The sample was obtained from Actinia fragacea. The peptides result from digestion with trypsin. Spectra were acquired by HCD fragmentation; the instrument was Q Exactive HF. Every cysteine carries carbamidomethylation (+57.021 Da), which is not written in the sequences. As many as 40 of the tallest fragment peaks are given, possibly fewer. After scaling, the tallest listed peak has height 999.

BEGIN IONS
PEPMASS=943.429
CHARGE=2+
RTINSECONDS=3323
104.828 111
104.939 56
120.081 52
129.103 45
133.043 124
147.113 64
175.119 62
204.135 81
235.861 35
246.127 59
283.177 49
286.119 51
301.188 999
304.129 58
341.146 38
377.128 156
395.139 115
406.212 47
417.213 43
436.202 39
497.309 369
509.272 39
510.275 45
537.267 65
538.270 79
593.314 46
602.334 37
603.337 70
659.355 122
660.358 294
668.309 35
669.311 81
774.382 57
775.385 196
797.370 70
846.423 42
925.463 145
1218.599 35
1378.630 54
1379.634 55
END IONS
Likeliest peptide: FSCICSDGYDAIPVPGK - good
Mods: only the fixed ones
Monoisotopic mass: 1884.8386 Da
Bonds covered: 7 of 16
Protein: Uncharacterized protein LOC116287167 (LOC116287167, A0A6P8GZS5)
Stretches of unproven order: F1-C3, S6-I12, P13-V14
Labelled peaks:
ion	m/z
F immonium	120.081
y1-H2O	129.103
C(cam) immonium	133.043
y1	147.113
y2	204.135
y3-H2O	283.177
y3	301.188
b3-H2O	377.128
b3	395.139
y5	497.309
y12	1218.599
y13	1378.630
y13 M+1	1379.634